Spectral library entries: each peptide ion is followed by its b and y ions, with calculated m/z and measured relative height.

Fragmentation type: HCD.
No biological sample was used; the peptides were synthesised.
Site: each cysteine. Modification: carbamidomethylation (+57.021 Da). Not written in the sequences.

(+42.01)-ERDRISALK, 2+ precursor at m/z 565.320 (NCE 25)
147.113 33 y1
260.197 16 y2
328.162 22 b2
435.725 31 b7++
443.188 71 b3
479.793 65 y8++
492.267 100 b8++
531.350 18 y5
599.290 12 b4
687.451 68 y6
802.478 13 y7

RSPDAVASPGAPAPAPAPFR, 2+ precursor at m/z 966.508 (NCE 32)
175.119 16 y1
244.140 9 b2
341.193 1 b3
419.240 6 y3
456.220 100 b4
490.277 1 y4
505.257 3 b11++
527.257 5 b5
587.330 7 y5
589.302 2 b13++
626.326 5 b6
755.420 6 y7
784.395 11 b8
844.941 2 y18++
923.510 10 y9
938.469 6 b10
994.547 2 y10
1009.506 11 b11
1051.568 2 y11
1106.559 2 b12
1148.621 17 y12
1177.596 8 b13
1235.653 10 y13
1306.690 9 y14
1345.686 10 b15
1405.759 5 y15
1476.796 56 y16
1513.776 10 b17
1688.875 9 y18
1757.897 2 b19
1775.907 6 y19

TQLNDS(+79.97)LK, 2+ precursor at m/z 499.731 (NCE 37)
147.113 35 y1
230.114 100 b2
260.197 33 y2
343.198 3 b3
427.195 6 y3
656.265 13 y5
769.349 27 y6

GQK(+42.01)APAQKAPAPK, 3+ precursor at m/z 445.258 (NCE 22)
186.087 22 b2
242.150 4 y5++
244.166 4 y2
306.197 1 y6++
356.193 13 b3
405.745 1 y8++
412.255 4 y4
427.230 4 b4
454.272 23 y9++
461.759 1 b9++
483.293 4 y5
489.790 44 y10++
545.804 2 b11++
574.843 100 y11++
611.388 3 y6
739.446 1 y7
907.536 4 y9

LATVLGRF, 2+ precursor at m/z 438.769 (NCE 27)
166.086 11 y1
185.128 35 b2
286.176 11 b3
296.184 4 y5++
346.708 2 y6++
356.229 2 b7++
379.209 29 y3
385.245 4 b4
492.293 90 y4
591.361 34 y5
692.409 100 y6
763.446 34 y7

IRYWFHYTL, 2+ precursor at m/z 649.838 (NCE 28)
132.102 1 y1
233.150 12 y2
270.192 2 b2
396.213 8 y3
452.235 100 b6++
533.272 9 y4
533.767 59 b7++
584.290 50 b8++
593.296 11 y8++
619.335 9 b4
680.340 3 y5
766.404 47 b5
903.462 61 b6
1029.483 4 y7
1066.526 9 b7

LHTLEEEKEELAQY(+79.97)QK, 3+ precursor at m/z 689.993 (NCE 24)
147.113 2 y1
251.150 41 b2
352.198 6 b3
359.152 5 y5++
518.201 5 y3
555.277 3 b9++
594.325 2 b5
608.784 3 y9++
619.799 7 b10++
673.305 6 y10++
676.341 9 b11++
711.859 4 b12++
717.297 15 y5
723.367 3 b6
737.827 4 y11++
775.888 2 b13++
802.348 5 y12++
830.381 7 y6
852.410 3 b7
858.890 17 y13++
909.414 100 y14++
959.423 3 y7
961.433 2 b15++
977.943 2 y15++
1088.466 4 y8

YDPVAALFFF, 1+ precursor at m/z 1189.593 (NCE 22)
313.155 3 y2
460.223 2 y3
475.219 3 b4
546.256 9 b5
573.307 2 y4
617.293 39 b6
644.344 4 y5
715.381 7 y6
730.377 83 b7
877.445 100 b8
911.503 18 y8
1024.514 59 b9

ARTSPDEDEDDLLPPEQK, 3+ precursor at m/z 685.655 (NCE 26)
299.663 20 y5++
356.205 2 y6++
416.225 3 b4
436.691 2 b8++
501.212 2 b9++
558.726 3 b10++
598.320 100 y5
616.239 19 b11++
628.305 3 b6
672.781 17 b12++
711.404 10 y6
729.323 7 b13++
757.348 5 b7
824.488 2 y7
872.374 5 b8
939.515 1 y8
1001.417 2 b9
1054.542 2 y9
1116.444 2 b10
1231.471 17 b11
1344.555 14 b12
1457.639 5 b13

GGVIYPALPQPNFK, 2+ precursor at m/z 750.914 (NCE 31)
147.113 4 y1
214.119 28 b3
294.181 2 y2
327.203 24 b4
490.266 8 b5
505.277 30 y4
506.285 16 y9++
587.816 9 y10++
633.336 2 y5
658.356 2 b7
730.388 59 y6
771.440 3 b8
843.472 9 y7
914.509 8 y8
1011.562 100 y9
1174.625 25 y10

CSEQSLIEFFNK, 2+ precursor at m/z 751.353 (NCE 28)
147.113 12 y1
248.070 58 b2
261.156 39 y2
377.113 48 b3
408.224 44 y3
505.171 31 b4
555.293 59 y4
592.203 15 b5
684.335 87 y5
705.287 19 b6
797.419 73 y6
818.371 10 b7
910.503 49 y7
947.414 10 b8
997.535 100 y8
1094.482 5 b9
1125.594 42 y9
1241.551 2 b10
1254.636 39 y10
1341.668 10 y11

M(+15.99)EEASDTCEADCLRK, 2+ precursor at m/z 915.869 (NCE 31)
277.085 72 b2
406.128 54 b3
477.165 29 b4
576.329 56 y4
691.356 30 y5
762.393 47 y6
777.830 23 y13++
891.435 27 y7
1051.466 58 y8
1152.514 52 y9
1267.541 44 y10
1354.573 100 y11
1425.610 67 y12
1554.652 29 y13

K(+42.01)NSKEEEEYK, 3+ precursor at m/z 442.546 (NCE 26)
147.113 38 y1
250.645 5 b4++
285.156 30 b2
310.176 74 y2
315.166 20 b5++
372.188 11 b3
379.688 12 b6++
439.219 14 y3
444.209 14 b7++
477.724 9 y7++
508.730 27 b8++
521.240 97 y8++
568.261 32 y4
578.262 100 y9++
629.325 10 b5
697.304 36 y5
758.368 5 b6
826.346 43 y6
887.411 12 b7
954.441 3 y7
1016.453 13 b8